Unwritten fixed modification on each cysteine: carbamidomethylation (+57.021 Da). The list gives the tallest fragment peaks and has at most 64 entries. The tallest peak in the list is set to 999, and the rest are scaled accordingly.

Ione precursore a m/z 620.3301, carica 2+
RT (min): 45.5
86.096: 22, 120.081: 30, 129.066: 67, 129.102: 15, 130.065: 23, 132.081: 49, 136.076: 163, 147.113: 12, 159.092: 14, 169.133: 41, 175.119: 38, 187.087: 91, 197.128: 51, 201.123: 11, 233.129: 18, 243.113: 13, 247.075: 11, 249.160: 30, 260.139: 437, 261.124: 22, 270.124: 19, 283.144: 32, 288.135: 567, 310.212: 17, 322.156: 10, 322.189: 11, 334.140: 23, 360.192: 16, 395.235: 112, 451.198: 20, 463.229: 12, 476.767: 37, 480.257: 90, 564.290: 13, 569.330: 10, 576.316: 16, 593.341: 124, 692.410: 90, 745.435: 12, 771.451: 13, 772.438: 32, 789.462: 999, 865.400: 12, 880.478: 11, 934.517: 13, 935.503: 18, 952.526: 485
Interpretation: TWYPVIGTFR, probability 99%
Theoretical neutral mass: 1238.6448 Da | Intensity explained: 89% | Bonds covered: 7 of 9 | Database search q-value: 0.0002 | Peptide ends: one end was not made by the enzyme | Residues whose order the peaks leave open: T1-W2, G7-T8
Annotated peaks: 175.119 y_1, 322.189 y_2, 480.257 y_4, 593.341 y_5, 692.410 y_6, 789.462 y_7, 395.235 y_7^2, 952.526 y_8, 476.767 y_8^2, 288.135 b_2, 451.198 b_3, 463.229 y_4-17, 576.316 y_5-17, 771.451 y_7-18, 772.438 y_7-17, 934.517 y_8-18, 935.503 y_8-17, 270.124 b_2-18, 260.139 a_2, 169.133 int PV-28, 197.128 int PV, 233.129 int YP-28, 261.124 int YP, 310.212 int PVI, 360.192 int YPV, 86.096 immonium L/I, 120.081 immonium F, 136.076 immonium Y, 159.092 immonium W

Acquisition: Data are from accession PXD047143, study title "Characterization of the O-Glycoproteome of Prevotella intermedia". Sample source (organism): Prevotella intermedia ATCC 25611 = DSM 20706. Sample conditions: strain: ATCC 25611. Protease for the digest: trypsin. Spectrometer: Orbitrap Fusion Lumos.